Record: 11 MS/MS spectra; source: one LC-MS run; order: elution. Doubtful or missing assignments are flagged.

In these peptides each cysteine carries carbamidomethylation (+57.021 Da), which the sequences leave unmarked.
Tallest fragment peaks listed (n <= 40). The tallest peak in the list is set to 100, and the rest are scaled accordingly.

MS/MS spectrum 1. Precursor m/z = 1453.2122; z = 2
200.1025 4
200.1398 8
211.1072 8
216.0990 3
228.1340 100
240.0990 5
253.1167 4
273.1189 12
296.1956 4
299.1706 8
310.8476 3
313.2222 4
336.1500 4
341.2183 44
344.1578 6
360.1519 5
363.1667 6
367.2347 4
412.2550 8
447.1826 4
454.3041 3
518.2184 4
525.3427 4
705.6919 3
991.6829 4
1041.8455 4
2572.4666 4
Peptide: INILASNTDSANTDKYLVATTSSSGQAY
Confidence in the match: about even, 60%
Next best: -
Precursor neutral mass: 2904.410 Da
Peak annotations: y2 253.1167; b2 228.1340; b3 341.2183; b4 454.3041; b5 525.3427; y3-18 363.1667; b2-17 211.1072; a2 200.1398; a3 313.2222; int. QA 200.1025; int. NT 216.0990; int. ASN 273.1189; int. SGQA 344.1578; int. SSGQ 360.1519; int. NILA 412.2550

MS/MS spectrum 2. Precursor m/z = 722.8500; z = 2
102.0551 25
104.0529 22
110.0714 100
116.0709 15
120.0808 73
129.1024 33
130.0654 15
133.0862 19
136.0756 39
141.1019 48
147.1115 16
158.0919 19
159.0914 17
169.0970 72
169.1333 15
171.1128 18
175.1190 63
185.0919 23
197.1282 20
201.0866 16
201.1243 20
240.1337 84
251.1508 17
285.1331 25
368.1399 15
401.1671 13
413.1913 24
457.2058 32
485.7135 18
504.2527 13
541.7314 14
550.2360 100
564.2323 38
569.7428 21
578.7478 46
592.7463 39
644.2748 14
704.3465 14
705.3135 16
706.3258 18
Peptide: PAAVAEAEAMGNASR
Confidence in the match: about even, 40%
Next best: -
Precursor neutral mass: 1443.685 Da
Peak annotations: y1 175.1190; y5 504.2527; y7 706.3258; b2 169.0970; b3 240.1337; y1-17 158.0919; a2 141.1019; int. AEAE 401.1671; imm E 102.0551; imm M 104.0529

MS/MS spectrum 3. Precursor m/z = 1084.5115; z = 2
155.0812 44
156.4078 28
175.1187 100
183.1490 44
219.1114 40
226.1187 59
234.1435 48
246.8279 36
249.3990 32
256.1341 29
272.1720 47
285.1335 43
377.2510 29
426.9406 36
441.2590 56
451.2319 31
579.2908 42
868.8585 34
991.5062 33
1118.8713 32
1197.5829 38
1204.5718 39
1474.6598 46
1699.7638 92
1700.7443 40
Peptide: FALHPQPLEYDYDQFER
Confidence in the match: highly likely, 90%
Next best: -
Modifications: none; Precursor neutral mass: 2167.008 Da; Cleavage: one end was not made by the enzyme
Peak annotations: y1 175.1187; y3 451.2319; y4 579.2908; y11 1474.6598; y13 1699.7638; b2 219.1114; b14-17 1700.7443

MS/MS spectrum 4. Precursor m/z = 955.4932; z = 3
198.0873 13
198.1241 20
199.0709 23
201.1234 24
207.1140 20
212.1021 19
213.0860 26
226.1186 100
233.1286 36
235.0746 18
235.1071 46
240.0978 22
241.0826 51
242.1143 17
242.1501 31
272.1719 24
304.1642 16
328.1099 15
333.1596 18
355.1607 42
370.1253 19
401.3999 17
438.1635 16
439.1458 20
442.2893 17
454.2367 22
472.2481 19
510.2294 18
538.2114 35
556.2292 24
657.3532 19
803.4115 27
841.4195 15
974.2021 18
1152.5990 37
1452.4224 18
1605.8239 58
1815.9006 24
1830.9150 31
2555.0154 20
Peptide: QEESVYALIPQPQEVPQRPAMHTSK via the M+1 peak
Confidence in the match: about even, 60%
Next best: -
Precursor neutral mass: 2863.458 Da (M+1 peak)
Peak annotations: y4 472.2481; y10 1152.5990; y14 1605.8239; y14^2+ 803.4115; y16 1830.9150; y4-18 454.2367; b2-18 240.0978; b2-17 241.0826; b3-17 370.1253; b5-17 556.2292; int. PQE 355.1607

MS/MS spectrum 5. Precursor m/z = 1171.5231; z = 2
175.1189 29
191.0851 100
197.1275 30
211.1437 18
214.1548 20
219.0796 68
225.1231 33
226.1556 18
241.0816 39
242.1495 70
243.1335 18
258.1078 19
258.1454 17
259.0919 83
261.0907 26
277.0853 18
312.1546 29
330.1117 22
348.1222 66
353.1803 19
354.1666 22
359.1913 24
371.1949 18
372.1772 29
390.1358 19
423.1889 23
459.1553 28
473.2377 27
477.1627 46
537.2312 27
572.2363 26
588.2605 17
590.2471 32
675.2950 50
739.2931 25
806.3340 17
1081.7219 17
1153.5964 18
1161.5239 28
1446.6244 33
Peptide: SMEELQLGLDGALNMSDNM(+15.99)EK via the M+1 peak
Confidence in the match: more likely than not, 70%
Next best: SMEELQLGLDGALN(+0.98)MSDNM(+15.99)EK (less likely, 15%); SMEELQ(+0.98)LGLDGALNMSDNM(+15.99)EK (less likely, 5%)
A deamidated peptide is hard to tell from a heavier isotope of the unmodified one.
Precursor neutral mass: 2341.032 Da (M+1 peak)
Peak annotations (top candidate): y3 423.1889; y4 537.2312; y6 739.2931; b2 219.0796; b3 348.1222; b4 477.1627; b5 590.2471; y2-18 258.1454; y3-64 359.1913; y5-64 588.2605; y6-64 675.2950; y7-64 806.3340; y11-64 1161.5239; b3-18 330.1117; b4-18 459.1553; b5-18 572.2363; a2 191.0851; int. GAL 242.1495; int. EEL-18 354.1666; int. EEL 372.1772

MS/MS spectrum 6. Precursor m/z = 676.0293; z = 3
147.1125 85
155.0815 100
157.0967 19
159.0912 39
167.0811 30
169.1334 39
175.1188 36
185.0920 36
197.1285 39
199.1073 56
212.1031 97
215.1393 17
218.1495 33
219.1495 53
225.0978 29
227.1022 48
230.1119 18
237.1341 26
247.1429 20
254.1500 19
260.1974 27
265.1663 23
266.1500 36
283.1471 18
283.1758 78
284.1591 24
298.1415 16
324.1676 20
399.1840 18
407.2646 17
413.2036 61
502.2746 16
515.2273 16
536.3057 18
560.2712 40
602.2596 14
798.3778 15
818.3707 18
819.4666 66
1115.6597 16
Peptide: GPGVYDVHSPVVPSVEFIK
Confidence in the match: highly likely, 90%
Next best: -
Modifications: none; Precursor neutral mass: 2025.066 Da; Cleavage: one end was not made by the enzyme
Peak annotations: y1 147.1125; y2 260.1974; y3 407.2646; y4 536.3057; y7 819.4666; b2 155.0815; b3 212.1031; b8^2+ 413.2036; int. PGV 254.1500; int. SPV-18 266.1500; int. SPV 284.1591; int. VHS 324.1676; int. YDVH 515.2273; int. PSVEF 560.2712

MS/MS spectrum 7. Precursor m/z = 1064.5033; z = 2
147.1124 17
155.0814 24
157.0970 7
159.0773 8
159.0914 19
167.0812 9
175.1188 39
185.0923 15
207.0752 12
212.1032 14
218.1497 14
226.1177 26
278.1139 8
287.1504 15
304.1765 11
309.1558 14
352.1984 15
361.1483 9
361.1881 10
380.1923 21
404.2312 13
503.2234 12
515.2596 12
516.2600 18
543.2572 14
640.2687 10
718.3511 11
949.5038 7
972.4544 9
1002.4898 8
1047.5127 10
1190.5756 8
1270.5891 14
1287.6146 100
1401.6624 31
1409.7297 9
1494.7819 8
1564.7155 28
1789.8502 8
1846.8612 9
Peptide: PSPGPGAYNPGMNAVQQASER
Confidence in the match: almost certain, 99%
Next best: -
Modifications: none; Precursor neutral mass: 2126.992 Da; Cleavage: one end was not made by the enzyme
Peak annotations: y1 175.1188; y6 718.3511; y9 1002.4898; y11 1190.5756; y12 1287.6146; y13 1401.6624; y14 1564.7155; y17 1789.8502; y18 1846.8612; y19^2+ 972.4544; b2 185.0923; y12-17 1270.5891; b2-18 167.0812; a2 157.0970; int. PG 155.0814; int. AS 159.0773; int. NP 212.1032; int. PGA 226.1177; int. YN 278.1139; int. PGPG 309.1558; int. PGPGA 380.1923; int. PGAYN 503.2234; int. PGPGAY 543.2572

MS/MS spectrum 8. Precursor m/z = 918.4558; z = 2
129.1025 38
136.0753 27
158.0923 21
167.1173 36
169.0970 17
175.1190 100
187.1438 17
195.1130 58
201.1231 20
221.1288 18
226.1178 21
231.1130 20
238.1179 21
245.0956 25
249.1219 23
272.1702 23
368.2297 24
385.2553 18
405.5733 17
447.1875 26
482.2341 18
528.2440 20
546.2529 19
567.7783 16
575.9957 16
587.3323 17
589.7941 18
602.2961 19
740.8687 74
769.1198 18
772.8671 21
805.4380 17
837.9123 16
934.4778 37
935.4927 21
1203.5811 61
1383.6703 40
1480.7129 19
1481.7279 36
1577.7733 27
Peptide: PPPPPM(+15.99)PGDEAFAMPIR
Confidence in the match: almost certain, 99%
Next best: -
Modifications: oxidation on M6; Precursor neutral mass: 1834.897 Da; Cleavage: one end was not made by the enzyme
Peak annotations: y1 175.1190; y3 385.2553; y5 587.3323; y7 805.4380; y8 934.4778; y11 1203.5811; y11^2+ 602.2961; y14^2+ 772.8671; b2 195.1130; y1-17 158.0923; y3-17 368.2297; y13-64 1383.6703; y14-64^2+ 740.8687; y15-64 1577.7733; a2 167.1173

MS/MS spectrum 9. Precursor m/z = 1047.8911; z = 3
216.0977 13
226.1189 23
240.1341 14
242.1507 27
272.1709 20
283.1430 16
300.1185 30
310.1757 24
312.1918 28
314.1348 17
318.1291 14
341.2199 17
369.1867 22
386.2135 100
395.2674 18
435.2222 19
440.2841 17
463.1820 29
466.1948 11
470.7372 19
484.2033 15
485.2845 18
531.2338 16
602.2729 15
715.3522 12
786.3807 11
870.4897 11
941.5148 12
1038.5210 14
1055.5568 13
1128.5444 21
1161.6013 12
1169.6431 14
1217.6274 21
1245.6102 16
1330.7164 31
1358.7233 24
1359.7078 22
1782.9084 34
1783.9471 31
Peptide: CRVDAIATATSVIPTDSTILNAASQVVPNR via the M+1 peak
Confidence in the match: highly likely, 90%
Next best: -
Modifications: only the fixed ones; Precursor neutral mass: 3140.651 Da (M+1 peak)
Peak annotations: y3 386.2135; y4 485.2845; y8 870.4897; y9 941.5148; y10 1055.5568; y17 1782.9084; b4 531.2338; b5 602.2729; b6 715.3522; b7 786.3807; b12 1245.6102; b13 1358.7233; y3-17 369.1867; y10-17 1038.5210; b8-18^2+ 435.2222; b9-18^2+ 470.7372; b11-18 1128.5444; a12 1217.6274; a13 1330.7164; int. SQ 216.0977; int. IPT 312.1918; int. PTD 314.1348; int. ILN 341.2199

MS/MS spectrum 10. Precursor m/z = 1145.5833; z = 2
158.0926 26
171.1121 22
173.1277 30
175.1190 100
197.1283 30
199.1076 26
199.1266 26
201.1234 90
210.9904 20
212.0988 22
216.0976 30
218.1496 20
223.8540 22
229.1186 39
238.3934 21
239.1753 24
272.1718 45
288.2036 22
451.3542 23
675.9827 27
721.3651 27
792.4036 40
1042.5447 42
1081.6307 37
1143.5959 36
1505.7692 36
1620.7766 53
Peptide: EVIGASIDSQFTHLAFSNTPR
Confidence in the match: highly likely, 90%
Next best: -
Modifications: none; Precursor neutral mass: 2289.152 Da; Cleavage: one end was not made by the enzyme
Peak annotations: y1 175.1190; y2 272.1718; y6 721.3651; y7 792.4036; y9 1042.5447; y10 1143.5959; y14 1620.7766; b2 229.1186; y1-17 158.0926; a2 201.1234; int. IG 171.1121; int. TP 199.1076; int. SQ 216.0976

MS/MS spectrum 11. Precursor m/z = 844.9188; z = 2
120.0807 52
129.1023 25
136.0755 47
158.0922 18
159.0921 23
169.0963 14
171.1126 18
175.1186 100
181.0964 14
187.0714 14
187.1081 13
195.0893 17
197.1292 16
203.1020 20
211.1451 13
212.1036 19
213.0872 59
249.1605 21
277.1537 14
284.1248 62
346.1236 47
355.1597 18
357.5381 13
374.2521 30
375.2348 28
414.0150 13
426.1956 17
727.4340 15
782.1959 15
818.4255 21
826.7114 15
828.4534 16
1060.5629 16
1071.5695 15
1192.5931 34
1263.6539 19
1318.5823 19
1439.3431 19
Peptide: PDAAAAGGATPLYEAASR
Confidence in the match: more likely than not, 80%
Next best: -
Precursor neutral mass: 1687.823 Da
Peak annotations: y1 175.1186; y12 1192.5931; b2 213.0872; b3 284.1248; b4 355.1597; b5 426.1956; y1-17 158.0922; int. DA 187.0714; int. PL 211.1451; int. LY-28 249.1605; int. LY 277.1537; imm Y 136.0755

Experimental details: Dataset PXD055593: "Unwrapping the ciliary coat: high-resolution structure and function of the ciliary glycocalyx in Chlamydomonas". Sample from Chlamydomonas reinhardtii. The sample: strain: M32; genotype: wild type; material: isolated cilia. Proteins were subjected to digestion with trypsin. Acquisition details: instrument Q Exactive HF, fragmentation HCD.